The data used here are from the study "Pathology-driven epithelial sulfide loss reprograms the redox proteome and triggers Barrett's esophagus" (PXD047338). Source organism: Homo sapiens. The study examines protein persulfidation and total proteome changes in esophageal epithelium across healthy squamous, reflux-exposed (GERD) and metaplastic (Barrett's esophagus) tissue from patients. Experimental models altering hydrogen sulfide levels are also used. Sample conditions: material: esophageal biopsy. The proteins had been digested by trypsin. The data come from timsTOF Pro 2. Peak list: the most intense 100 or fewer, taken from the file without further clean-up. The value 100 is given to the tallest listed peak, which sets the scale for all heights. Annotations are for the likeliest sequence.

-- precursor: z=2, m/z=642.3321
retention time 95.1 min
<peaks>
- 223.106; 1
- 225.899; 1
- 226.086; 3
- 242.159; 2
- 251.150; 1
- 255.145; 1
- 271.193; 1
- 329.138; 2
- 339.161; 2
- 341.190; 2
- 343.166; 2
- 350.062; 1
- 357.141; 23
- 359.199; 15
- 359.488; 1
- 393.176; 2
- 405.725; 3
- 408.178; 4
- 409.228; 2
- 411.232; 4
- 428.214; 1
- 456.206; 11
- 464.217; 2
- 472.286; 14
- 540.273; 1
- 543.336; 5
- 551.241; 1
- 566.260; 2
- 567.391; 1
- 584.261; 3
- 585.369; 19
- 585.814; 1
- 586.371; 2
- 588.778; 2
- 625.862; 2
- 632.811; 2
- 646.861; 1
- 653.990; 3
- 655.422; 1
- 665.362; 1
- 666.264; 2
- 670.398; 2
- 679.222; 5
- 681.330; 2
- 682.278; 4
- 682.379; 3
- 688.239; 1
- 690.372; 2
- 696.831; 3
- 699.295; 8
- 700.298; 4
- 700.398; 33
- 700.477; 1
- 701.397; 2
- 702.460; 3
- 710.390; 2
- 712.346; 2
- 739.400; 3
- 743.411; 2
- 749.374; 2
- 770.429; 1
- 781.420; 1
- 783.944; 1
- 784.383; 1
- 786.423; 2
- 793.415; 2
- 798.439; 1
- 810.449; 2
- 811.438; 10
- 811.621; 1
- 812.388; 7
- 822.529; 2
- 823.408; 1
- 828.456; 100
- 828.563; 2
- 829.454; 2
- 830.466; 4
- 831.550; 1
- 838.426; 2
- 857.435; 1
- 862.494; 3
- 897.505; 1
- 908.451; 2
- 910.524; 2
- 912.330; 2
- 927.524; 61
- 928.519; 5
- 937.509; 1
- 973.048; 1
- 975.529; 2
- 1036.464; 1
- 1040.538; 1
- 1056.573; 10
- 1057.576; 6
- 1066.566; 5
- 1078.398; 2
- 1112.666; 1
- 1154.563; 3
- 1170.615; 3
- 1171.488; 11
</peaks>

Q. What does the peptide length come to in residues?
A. It has 11 residues.

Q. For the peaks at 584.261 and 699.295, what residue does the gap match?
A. They sit 115.034 apart, and that matches aspartate (D) (residue mass 115.027).

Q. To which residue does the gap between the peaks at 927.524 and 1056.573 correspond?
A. Peak-to-peak difference 129.049; matches glutamate (E), residue mass 129.043.

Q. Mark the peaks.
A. 359.199 [y3 +SPR] | 472.286 [y4 +L] | 585.369 [y5 +L] | 700.398 [y6 +D] | 828.456 [y7 +Q] | 927.524 [y8 +V] | 1056.573 [y9 +E] | 1170.615 [y10 +N] | 585.814 [y10^2] | 357.141 [b3 +(ac)-ANE] | 456.206 [b4 +V] | 584.261 [b5 +Q] | 699.295 [b6 +D] | 812.388 [b7 +L] | 255.145 [y2-NH3] | 341.190 [y3-H2O] | 682.379 [y6-H2O] | 810.449 [y7-H2O] | 811.438 [y7-NH3] | 405.725 [y7-H2O^2] | 566.260 [b5-H2O] | 682.278 [b6-NH3] | 908.451 [b8-NH3] | 428.214 [a4] | 784.383 [a7] | 586.371 [y5 M+1] | 700.298 [b6 M+1] | 701.397 [y6 M+1] | 829.454 [y7 M+1] | 928.519 [y8 M+1] | 1057.576 [y9 M+1]

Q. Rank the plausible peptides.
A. (ac)-ANEVQDLLSPR (0.99)